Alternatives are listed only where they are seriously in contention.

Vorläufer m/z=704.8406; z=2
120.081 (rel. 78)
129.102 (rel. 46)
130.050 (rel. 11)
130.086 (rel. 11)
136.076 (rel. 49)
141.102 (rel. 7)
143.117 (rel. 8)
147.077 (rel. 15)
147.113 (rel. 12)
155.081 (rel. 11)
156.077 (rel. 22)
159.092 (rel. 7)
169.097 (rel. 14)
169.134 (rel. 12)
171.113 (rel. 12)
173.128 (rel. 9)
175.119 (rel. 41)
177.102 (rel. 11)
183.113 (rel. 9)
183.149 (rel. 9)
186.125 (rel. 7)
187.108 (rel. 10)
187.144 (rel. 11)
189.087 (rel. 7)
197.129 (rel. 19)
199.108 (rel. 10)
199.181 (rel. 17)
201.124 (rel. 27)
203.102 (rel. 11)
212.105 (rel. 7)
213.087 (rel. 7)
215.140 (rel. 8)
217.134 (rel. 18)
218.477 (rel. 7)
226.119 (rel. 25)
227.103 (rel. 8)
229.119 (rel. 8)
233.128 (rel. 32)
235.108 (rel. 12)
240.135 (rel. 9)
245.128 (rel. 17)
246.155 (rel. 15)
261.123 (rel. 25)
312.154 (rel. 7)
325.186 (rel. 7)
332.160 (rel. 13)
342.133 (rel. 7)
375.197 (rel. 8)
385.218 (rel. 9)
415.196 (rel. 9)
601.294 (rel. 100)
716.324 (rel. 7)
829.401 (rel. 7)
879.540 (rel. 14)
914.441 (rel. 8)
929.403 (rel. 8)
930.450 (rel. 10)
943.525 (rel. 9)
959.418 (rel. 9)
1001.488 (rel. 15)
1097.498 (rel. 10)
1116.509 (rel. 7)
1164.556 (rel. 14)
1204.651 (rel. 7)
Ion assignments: 175.119 y_1 +R, 246.155 y_2 +A, 375.197 y_3 +E, 601.294 y_5 +PE, 716.324 y_6 +D, 829.401 y_7 +I, 930.450 y_8 +T, 1001.488 y_9 +A, 1164.556 y_10 +Y, 245.128 b_2 +FP, 217.134 a_2, 332.160 int PYA, 120.081 F immonium, 136.076 Y immonium
Candidate: FPYATIDPEEAR (99%)
Mods: none
Error: -0.3 ppm
Bond coverage: 9 of 11
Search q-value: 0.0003
Neutral mass: 1407.667 Da
Termini: one end was not made by the enzyme

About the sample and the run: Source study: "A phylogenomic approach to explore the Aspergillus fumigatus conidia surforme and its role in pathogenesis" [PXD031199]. Sample conditions: material: conidial surface peptides (trypsin shaving); medium: potato dextrose agar. Cleavage enzyme: trypsin. Spectrometer: Q Exactive HF.